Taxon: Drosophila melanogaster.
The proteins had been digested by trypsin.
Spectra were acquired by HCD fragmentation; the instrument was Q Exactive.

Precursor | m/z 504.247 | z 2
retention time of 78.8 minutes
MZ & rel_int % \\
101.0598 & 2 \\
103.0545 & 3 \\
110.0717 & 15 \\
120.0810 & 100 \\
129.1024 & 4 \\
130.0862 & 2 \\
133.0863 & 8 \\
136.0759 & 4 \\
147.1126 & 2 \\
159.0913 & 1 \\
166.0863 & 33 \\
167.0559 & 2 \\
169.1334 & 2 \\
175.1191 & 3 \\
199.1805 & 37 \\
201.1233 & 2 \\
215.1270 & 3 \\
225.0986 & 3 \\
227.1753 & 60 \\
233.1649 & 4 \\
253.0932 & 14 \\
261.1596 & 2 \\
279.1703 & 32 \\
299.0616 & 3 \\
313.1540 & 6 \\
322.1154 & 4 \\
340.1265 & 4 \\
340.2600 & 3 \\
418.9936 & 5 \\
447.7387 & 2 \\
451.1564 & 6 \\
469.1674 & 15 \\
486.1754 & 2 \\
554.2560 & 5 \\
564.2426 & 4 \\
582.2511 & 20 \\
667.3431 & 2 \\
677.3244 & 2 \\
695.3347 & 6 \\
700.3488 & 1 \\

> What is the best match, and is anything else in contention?
  DHSELLFF (prob. 99%)

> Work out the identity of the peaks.
* 110.0717 = immonium H
* 120.0810 = immonium F
* 166.0863 = y1
* 199.1805 = int. LL-CO
* 225.0986 = a2
* 227.1753 = int. LL
* 233.1649 = int. LF-CO
* 253.0932 = b2
* 261.1596 = int. LF
* 313.1540 = y2
* 322.1154 = b3-H2O
* 340.1265 = b3
* 451.1564 = b4-H2O
* 469.1674 = b4
* 554.2560 = a5
* 564.2426 = b5-H2O
* 582.2511 = b5
* 667.3431 = a6
* 677.3244 = b6-H2O
* 695.3347 = b6

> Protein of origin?
DNA replication licensing factor Mcm2 (Mcm2, P49735), residues 804 to 811.

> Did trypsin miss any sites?
It has none.

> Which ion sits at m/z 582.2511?
m/z 582.2511 is assigned as b5, that is, the first 5 residues (DHSEL), charge 1+.